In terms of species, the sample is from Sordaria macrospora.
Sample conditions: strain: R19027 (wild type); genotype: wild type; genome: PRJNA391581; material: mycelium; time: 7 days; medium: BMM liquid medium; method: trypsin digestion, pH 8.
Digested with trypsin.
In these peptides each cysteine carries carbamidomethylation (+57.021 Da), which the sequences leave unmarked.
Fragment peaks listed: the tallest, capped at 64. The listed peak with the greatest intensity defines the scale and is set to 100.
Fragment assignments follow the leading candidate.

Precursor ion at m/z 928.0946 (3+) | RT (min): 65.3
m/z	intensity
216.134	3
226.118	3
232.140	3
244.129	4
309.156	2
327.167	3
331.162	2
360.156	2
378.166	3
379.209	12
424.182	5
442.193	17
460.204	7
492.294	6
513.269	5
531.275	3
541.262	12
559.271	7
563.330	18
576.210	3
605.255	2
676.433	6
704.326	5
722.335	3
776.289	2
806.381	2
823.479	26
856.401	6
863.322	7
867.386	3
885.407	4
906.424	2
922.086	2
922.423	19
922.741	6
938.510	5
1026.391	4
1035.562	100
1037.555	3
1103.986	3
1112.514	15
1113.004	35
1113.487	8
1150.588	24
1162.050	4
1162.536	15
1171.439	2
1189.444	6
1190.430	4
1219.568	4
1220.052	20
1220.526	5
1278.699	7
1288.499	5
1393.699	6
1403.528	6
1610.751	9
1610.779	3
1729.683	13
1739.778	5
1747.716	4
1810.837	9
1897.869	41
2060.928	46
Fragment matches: y2 (232.140); y3 (379.209); y4 (492.294); y5 (563.330); y7 (823.479); y8 (938.510); y9 (1035.562); y10 (1150.588); y11 (1278.699); y12 (1393.699); y14 (1610.751); y15 (1739.778); y16 (1810.837); y17 (1897.869); y18 (2060.928); y19^2 (1112.514); y20^2 (1162.050); y21^2 (1219.568); b4 (460.204); b5 (559.271); b6 (722.335); b7 (885.407); b15 (1747.716); y19-NH3^2 (1103.986); b3-H2O (327.167); b4-H2O (442.193); b5-H2O (541.262); b6-H2O (704.326); b7-H2O (867.386); b15-H2O (1729.683); a5 (531.275); prec-H2O^3 (922.086); prec-NH3^3 (922.423); internal-SK (216.134); internal-KD (244.129); internal-SKD (331.162); internal-PDF (360.156); internal-DVY (378.166)
ID: ESKDVYYSAEGCDKDPDFIAIFGR
Confidence: 99%
Formula: C123H180N30O42S
Precursor mass error: +1.0 ppm
Bonds covered: 18 of 23
From protein: Uncharacterized protein (SMACR_05495, A0A8S8ZTU5)
Location: 182-205
Order not shown by the fragments: E1-K3, G11-C12, F18-I19, G23-R24